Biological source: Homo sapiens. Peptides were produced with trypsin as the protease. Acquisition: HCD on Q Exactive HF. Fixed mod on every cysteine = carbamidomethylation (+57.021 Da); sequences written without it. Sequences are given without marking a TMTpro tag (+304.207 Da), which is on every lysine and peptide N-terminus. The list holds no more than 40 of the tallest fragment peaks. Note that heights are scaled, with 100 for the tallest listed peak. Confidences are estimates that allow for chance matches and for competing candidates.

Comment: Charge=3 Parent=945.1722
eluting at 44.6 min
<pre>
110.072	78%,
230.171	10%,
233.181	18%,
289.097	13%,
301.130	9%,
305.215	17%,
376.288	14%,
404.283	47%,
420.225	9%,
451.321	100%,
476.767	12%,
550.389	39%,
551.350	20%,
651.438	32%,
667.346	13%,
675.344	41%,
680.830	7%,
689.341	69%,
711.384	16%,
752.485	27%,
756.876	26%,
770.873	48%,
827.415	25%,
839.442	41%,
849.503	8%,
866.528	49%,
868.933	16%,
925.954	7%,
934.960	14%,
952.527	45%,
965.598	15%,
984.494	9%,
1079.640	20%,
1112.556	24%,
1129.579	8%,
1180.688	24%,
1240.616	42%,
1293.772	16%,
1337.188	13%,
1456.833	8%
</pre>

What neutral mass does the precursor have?
Applying (m/z − 1.00728) × 3 yields 2832.495 Da.

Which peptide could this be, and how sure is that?
- VFCQICQHYLTNVNTTVK, 0.99

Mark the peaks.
{"110.072": "immonium H", "289.097": "CQ internal", "301.130": "HY internal", "305.215": "intact tag", "376.288": "a1", "404.283": "b1", "451.321": "y1", "550.389": "y2", "551.350": "b2", "651.438": "y3", "680.830": "b8-NH3 2+", "689.341": "b8 2+", "711.384": "b3", "752.485": "y4", "770.873": "b9 2+", "827.415": "b10 2+", "839.442": "b4", "849.503": "y5-NH3", "866.528": "y5", "868.933": "b11-H2O 2+", "925.954": "b12-H2O 2+", "934.960": "b12 2+", "952.527": "b5", "965.598": "y6", "984.494": "b13 2+", "1079.640": "y7", "1112.556": "b6", "1180.688": "y8", "1240.616": "b7", "1293.772": "y9", "1456.833": "y10"}